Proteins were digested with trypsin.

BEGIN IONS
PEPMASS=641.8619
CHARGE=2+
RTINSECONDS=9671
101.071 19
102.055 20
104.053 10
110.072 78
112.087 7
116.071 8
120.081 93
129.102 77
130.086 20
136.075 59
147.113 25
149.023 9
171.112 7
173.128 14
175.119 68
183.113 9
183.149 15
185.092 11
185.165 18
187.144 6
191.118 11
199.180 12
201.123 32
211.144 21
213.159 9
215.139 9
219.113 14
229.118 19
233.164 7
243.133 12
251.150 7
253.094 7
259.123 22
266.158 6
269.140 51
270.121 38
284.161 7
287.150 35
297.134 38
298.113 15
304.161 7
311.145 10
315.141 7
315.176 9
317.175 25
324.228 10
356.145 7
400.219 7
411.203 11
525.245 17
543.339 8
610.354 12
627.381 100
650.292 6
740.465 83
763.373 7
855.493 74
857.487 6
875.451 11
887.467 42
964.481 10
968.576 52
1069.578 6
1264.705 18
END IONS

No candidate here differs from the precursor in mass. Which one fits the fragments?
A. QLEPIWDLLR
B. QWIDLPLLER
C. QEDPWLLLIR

B, that is, QWIDLPLLER.

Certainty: 0.99
Matched peaks:
  101.07 a1
  102.06 imm. E
  112.09 imm. R-NH3
  175.12 y1
  287.15 a2
  297.13 b2-H2O
  304.16 y2
  315.14 b2
  324.23 internal LPL
  400.22 y3-NH3
  411.20 b3-NH3
  525.25 b4-H2O
  610.35 y5-NH3
  627.38 y5
  740.47 y6
  855.49 y7
  968.58 y8